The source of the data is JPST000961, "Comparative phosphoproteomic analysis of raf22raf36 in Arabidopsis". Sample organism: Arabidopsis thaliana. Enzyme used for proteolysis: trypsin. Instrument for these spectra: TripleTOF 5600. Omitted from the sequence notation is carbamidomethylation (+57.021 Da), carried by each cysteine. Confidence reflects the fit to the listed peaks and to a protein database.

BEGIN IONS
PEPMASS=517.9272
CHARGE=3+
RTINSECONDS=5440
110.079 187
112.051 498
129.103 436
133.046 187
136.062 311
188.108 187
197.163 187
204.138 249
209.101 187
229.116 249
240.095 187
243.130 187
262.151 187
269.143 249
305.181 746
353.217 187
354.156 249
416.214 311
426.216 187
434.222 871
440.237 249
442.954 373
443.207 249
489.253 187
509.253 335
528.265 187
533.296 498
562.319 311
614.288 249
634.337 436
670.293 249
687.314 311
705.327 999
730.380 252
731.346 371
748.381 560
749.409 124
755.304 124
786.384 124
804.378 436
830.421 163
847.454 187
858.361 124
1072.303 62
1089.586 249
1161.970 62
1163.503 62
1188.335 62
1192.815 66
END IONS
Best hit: KLESSCVNTVETGK
Certainty: firm, 99%
Modifications: only the fixed ones
Calculated mass: 1550.7610 Da
Bonds covered: 7 of 13
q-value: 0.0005
Fragment matches: y2 at 204.138, y3 at 305.181, y4 at 434.222, y5 at 533.296, y6 at 634.337, y7 at 748.381, y8 at 847.454, b6 at 705.327, b7 at 804.378, y1-H2O at 129.103, y4-H2O at 416.214, y4-NH3^2 at 209.101, y7-H2O at 730.380, y7-NH3 at 731.346, y8-NH3 at 830.421, y11-H2O at 1163.503, b3-H2O at 353.217, b4-H2O at 440.237, b5-NH3 at 528.265, b6-H2O at 687.314, b7-H2O at 786.384, internal-VE at 229.116, internal-LE at 243.130, imm C(cam) at 133.046